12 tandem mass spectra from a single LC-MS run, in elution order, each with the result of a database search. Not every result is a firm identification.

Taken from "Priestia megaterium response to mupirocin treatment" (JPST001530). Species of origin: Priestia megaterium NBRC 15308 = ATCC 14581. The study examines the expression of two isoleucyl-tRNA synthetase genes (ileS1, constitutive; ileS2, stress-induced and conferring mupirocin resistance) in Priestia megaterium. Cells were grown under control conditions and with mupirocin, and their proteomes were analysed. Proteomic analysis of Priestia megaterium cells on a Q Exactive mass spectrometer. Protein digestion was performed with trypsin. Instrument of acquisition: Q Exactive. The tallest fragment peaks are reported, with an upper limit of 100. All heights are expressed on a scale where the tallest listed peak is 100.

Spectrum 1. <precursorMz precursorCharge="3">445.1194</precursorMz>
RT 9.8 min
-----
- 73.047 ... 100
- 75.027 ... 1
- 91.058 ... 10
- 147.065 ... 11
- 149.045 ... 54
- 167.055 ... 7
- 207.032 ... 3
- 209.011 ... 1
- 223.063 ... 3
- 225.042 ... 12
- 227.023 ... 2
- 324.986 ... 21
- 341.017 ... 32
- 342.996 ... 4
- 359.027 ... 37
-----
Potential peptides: no reliable match

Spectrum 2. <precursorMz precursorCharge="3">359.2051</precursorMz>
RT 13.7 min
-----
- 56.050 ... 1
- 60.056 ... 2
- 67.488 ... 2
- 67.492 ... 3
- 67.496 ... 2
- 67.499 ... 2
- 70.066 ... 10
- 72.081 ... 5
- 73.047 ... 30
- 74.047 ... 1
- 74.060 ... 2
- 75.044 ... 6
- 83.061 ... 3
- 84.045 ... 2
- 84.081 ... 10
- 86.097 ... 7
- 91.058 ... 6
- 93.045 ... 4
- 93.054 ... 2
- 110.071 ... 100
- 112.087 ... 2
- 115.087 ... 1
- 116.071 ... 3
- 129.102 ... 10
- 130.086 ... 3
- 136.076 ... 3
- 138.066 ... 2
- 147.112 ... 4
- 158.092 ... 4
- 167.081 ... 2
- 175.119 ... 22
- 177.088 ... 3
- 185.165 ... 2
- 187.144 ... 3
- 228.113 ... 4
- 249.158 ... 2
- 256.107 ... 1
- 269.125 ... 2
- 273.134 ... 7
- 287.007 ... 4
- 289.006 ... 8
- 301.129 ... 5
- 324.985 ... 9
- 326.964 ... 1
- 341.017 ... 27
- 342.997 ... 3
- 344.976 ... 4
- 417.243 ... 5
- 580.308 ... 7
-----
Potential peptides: no confident match

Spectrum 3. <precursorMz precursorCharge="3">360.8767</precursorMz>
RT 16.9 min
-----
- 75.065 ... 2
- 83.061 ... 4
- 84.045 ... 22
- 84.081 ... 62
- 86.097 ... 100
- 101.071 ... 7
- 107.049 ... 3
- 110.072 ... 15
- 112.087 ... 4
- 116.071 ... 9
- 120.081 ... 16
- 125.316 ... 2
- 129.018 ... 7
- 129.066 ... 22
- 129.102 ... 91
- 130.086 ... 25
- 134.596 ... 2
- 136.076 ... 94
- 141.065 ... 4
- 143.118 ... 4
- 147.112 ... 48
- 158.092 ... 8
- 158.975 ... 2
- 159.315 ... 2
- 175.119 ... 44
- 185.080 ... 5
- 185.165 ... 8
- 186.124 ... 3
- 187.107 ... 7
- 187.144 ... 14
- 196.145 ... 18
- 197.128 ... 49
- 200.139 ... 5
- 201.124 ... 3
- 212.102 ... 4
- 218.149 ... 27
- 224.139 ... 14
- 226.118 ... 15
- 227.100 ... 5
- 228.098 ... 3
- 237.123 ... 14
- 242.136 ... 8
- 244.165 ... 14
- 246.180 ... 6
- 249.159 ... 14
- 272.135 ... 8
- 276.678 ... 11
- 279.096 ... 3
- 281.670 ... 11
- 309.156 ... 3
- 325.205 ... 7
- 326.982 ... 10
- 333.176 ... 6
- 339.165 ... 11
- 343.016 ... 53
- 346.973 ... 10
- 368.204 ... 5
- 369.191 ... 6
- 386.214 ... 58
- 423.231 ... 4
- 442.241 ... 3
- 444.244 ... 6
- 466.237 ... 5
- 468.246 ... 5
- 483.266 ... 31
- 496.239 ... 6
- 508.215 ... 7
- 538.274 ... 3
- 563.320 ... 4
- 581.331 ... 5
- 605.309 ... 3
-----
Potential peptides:
1. QLDKLPPNR	70%
Fragment ions: 175.119 y1; 386.214 y3; 483.266 y4; 242.136 y4^2+; 158.092 y1-NH3; 272.135 y2-NH3; 368.204 y3-H2O; 369.191 y3-NH3; 466.237 y4-NH3; 224.139 b2-H2O; 339.165 b3-H2O; 468.246 b4-NH3; 581.331 b5-NH3; 101.071 a1; 309.156 int. PPN; 84.045 imm(Q-NH3); 84.081 imm(K-NH3); 86.097 imm(L/I); 112.087 imm(R-NH3)

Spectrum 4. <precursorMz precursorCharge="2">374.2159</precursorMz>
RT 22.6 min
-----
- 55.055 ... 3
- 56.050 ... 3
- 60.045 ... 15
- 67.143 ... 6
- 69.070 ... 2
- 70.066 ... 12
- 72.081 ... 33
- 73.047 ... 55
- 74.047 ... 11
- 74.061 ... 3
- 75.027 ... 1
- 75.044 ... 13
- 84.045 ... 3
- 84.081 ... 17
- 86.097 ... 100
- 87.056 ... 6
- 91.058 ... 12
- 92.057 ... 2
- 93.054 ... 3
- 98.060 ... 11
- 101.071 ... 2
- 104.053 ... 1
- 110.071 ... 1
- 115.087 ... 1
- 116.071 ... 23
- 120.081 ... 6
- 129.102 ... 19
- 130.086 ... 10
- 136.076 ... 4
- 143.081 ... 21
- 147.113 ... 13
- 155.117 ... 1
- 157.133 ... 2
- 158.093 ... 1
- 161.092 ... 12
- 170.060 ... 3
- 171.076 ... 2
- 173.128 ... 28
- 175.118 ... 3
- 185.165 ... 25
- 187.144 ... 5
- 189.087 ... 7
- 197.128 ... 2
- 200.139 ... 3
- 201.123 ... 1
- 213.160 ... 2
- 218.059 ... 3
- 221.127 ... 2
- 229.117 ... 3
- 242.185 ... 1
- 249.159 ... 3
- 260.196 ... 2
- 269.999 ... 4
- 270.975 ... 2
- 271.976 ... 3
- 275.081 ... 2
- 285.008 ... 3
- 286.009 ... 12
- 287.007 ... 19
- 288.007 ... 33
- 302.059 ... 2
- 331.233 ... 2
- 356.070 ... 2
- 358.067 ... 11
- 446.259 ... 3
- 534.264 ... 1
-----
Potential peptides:
1. STIDALK	75%
2. STLDALK	5%
Mass alone cannot separate the I and L versions.
Fragment ions (best match): 147.113 y1; 260.196 y2; 331.233 y3; 446.259 y4; 189.087 b2; 129.102 y1-H2O; 130.086 y1-NH3; 242.185 y2-H2O; 171.076 b2-H2O; 60.045 a1; 161.092 a2; 74.061 imm(T); 84.081 imm(K-NH3); 86.097 imm(L/I)

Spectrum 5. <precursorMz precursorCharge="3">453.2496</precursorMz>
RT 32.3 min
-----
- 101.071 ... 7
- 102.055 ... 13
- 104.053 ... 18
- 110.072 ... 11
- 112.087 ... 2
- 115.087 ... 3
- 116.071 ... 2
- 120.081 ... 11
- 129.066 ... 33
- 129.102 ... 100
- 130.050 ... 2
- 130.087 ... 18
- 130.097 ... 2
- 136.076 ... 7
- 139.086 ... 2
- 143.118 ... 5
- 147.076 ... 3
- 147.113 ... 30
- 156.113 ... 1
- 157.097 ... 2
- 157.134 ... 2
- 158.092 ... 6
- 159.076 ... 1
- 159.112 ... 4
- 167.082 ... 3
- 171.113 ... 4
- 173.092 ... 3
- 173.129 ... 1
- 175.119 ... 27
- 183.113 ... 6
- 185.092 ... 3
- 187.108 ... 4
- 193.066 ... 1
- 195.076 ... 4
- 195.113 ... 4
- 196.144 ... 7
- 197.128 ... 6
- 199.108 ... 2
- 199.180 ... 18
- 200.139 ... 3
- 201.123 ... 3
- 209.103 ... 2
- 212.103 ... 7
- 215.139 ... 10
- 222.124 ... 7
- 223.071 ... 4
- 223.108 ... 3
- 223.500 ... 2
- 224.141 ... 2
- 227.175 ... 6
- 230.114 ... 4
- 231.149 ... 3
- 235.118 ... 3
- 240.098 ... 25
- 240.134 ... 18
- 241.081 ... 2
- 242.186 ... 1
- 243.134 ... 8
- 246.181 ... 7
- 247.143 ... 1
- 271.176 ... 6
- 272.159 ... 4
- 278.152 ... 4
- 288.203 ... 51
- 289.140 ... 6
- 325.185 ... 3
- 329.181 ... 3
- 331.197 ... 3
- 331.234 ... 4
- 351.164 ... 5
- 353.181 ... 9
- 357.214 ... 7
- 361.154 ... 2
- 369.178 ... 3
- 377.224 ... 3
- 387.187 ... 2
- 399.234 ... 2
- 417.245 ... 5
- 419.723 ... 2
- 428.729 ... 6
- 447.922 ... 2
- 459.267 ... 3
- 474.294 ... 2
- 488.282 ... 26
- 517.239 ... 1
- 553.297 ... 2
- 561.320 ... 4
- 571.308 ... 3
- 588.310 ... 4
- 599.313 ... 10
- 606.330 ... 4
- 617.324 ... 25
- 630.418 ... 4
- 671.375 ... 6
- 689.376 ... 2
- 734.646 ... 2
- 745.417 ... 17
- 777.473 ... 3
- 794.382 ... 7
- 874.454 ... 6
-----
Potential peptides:
1. EQLLEKEAEIR	99%
Formula: C58H100N16O21 | Monoisotopic mass: 1356.7249 Da | Mass error: +1.5 ppm
Fragment ions: 175.119 y1; 288.203 y2; 417.245 y3; 488.282 y4; 617.324 y5; 745.417 y6; 874.454 y7; 158.092 y1-NH3; 271.176 y2-NH3; 399.234 y3-H2O; 599.313 y5-H2O; 428.729 y7-H2O^2+; 606.330 y10-NH3^2+; 240.098 b2-H2O; 241.081 b2-NH3; 353.181 b3-H2O; 102.055 a1; 230.114 a2; 329.181 int. KEA; 369.178 int. EKE-H2O; 387.187 int. EKE; 101.071 imm(Q); 112.087 imm(R-NH3)

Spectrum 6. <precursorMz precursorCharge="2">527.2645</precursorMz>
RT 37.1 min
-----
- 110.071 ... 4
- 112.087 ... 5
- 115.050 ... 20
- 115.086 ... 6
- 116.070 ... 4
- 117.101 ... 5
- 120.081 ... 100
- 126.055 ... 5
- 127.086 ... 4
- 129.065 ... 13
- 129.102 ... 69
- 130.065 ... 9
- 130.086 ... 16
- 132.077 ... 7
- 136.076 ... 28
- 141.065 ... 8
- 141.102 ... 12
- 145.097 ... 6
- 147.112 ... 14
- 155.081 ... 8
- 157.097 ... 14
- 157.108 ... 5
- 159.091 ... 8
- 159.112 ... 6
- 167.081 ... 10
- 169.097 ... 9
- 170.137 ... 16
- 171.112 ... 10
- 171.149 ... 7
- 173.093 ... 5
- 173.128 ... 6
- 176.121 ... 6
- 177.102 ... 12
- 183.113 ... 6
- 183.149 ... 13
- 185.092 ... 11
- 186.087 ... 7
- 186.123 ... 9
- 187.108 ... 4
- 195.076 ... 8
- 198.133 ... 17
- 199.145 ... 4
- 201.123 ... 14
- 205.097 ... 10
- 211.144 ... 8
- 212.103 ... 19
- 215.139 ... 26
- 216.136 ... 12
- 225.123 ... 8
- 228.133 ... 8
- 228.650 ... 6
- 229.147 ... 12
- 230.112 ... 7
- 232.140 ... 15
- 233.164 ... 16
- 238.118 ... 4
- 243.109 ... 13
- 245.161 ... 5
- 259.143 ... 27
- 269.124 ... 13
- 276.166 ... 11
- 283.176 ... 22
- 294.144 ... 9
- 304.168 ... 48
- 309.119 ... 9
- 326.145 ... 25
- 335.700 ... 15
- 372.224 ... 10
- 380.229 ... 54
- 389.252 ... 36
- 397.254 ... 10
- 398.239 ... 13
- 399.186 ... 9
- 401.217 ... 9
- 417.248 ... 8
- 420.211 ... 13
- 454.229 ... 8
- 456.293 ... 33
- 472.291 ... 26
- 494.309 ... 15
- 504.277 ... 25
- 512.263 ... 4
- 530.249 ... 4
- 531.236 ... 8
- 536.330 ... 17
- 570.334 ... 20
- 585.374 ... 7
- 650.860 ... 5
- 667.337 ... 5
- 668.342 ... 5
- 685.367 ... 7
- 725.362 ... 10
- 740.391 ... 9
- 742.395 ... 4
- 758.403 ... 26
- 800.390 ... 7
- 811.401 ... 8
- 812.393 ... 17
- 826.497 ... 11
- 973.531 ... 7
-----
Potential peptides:
1. ELSGYDITR	85%
Formula: C45H72N12O17 | Monoisotopic mass: 1052.5138 Da | Mass error: +0.6 ppm
Fragment ions: 276.166 y2; 389.252 y3; 504.277 y4; 667.337 y5; 811.401 y7; 157.108 y1-H2O; 259.143 y2-NH3; 372.224 y3-NH3; 454.229 y8-NH3^2+; 225.123 b2-H2O; 215.139 a2; 112.087 imm(R-NH3); 136.076 imm(Y)

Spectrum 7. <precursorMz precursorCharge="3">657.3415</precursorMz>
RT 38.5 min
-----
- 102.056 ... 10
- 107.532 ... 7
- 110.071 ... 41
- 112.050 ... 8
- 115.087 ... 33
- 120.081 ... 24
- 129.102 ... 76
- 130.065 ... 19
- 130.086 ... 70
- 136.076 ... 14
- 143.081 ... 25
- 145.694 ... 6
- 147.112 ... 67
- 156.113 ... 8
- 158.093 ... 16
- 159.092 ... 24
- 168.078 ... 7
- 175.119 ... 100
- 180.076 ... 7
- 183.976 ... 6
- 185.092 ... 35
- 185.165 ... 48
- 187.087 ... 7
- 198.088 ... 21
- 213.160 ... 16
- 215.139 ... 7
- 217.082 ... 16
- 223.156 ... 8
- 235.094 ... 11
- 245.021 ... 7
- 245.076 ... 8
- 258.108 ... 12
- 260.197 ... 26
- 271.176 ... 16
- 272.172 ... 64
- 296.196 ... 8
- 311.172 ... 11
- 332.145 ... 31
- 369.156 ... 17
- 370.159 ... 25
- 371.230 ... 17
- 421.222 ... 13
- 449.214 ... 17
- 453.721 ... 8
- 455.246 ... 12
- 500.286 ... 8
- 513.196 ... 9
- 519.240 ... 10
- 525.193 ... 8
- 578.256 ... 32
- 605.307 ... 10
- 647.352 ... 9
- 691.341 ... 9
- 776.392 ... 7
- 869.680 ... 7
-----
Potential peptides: unidentified

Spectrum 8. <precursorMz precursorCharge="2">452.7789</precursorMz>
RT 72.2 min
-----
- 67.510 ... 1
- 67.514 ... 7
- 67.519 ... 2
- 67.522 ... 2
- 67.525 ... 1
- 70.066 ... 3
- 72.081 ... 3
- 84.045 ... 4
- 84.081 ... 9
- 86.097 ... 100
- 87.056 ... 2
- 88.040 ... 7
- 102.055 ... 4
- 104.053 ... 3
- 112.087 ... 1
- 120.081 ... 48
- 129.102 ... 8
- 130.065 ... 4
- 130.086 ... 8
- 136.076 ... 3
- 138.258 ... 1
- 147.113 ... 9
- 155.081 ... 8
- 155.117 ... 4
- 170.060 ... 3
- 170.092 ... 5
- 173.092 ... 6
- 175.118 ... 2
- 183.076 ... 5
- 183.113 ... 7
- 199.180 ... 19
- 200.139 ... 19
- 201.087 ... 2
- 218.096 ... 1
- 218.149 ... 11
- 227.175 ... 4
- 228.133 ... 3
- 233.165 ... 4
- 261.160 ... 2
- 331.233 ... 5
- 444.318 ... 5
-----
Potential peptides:
1. EAFLLLAK	80%
Fragment ions: 147.113 y1; 218.149 y2; 331.233 y3; 444.318 y4; 201.087 b2; 129.102 y1-H2O; 130.086 y1-NH3; 200.139 y2-H2O; 183.076 b2-H2O; 102.055 a1; 173.092 a2; 199.180 int. LL-CO; 227.175 int. LL; 233.165 int. FL-CO; 261.160 int. FL; 84.045 imm(E-H2O); 84.081 imm(K-NH3); 86.097 imm(L/I); 120.081 imm(F)

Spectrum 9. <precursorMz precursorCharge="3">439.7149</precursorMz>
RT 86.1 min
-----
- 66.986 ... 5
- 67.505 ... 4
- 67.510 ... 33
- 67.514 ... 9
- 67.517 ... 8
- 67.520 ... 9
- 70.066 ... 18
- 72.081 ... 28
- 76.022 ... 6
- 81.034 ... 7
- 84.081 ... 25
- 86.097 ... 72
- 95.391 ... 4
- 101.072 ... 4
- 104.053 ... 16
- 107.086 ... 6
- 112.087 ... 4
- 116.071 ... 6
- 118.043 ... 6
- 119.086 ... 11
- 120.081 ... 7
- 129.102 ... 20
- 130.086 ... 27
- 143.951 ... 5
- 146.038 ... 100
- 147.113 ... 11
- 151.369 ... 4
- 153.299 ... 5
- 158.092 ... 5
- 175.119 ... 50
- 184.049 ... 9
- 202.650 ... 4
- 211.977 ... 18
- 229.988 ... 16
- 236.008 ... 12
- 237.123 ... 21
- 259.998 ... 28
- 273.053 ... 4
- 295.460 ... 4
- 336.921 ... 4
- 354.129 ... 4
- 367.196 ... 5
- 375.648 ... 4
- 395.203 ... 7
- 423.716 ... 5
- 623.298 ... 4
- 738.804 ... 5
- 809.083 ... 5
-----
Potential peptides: not identified

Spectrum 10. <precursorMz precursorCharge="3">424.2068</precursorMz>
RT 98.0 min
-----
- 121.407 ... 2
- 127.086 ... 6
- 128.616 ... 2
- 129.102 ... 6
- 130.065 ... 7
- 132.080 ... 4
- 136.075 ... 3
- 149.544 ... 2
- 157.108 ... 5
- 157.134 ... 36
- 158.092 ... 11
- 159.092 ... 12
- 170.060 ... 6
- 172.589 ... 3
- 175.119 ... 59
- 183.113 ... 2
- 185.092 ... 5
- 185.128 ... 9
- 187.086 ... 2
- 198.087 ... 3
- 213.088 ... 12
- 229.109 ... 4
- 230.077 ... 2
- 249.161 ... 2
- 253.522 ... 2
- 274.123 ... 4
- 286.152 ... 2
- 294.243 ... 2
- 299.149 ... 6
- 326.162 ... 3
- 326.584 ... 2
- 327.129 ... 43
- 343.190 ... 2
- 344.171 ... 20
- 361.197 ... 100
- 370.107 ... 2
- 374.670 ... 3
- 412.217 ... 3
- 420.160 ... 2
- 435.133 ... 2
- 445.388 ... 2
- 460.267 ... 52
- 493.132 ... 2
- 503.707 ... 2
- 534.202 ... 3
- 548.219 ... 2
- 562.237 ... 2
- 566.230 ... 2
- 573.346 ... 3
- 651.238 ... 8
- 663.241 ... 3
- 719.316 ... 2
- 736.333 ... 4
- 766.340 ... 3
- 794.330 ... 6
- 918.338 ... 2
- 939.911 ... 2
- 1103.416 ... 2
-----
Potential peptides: no peptide assigned

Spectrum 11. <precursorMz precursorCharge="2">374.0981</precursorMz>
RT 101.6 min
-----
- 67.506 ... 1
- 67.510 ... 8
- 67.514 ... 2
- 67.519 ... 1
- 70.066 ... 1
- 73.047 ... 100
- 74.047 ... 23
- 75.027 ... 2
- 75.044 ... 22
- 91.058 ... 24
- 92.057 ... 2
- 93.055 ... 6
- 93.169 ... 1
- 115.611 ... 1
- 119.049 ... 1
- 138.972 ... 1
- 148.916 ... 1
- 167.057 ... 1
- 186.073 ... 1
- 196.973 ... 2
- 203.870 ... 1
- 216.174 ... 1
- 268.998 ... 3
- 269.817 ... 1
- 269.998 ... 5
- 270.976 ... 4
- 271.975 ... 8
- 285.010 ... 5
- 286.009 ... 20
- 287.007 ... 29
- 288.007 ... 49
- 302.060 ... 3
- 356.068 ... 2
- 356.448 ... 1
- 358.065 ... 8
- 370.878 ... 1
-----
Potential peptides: no confident match

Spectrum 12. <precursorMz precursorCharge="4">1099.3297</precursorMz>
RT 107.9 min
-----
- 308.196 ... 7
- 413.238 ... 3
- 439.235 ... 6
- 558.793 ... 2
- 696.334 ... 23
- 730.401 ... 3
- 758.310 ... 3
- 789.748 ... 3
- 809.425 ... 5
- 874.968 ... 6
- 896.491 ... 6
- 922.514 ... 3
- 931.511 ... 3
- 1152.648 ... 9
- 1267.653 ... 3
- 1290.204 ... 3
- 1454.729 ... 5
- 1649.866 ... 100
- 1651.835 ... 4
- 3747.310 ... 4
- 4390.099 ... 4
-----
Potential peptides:
1. EAVSAGLLTYPPLMAADILLYNTDLVPVGEDQKQHLELTR	60%
Fragment ions: 896.491 y7; 1152.648 y9; 1649.866 y14; 874.968 y15^2+; 931.511 y16^2+; 922.514 y16-H2O^2+; 308.196 int. PPL; 413.238 int. ADIL; 439.235 int. PPLM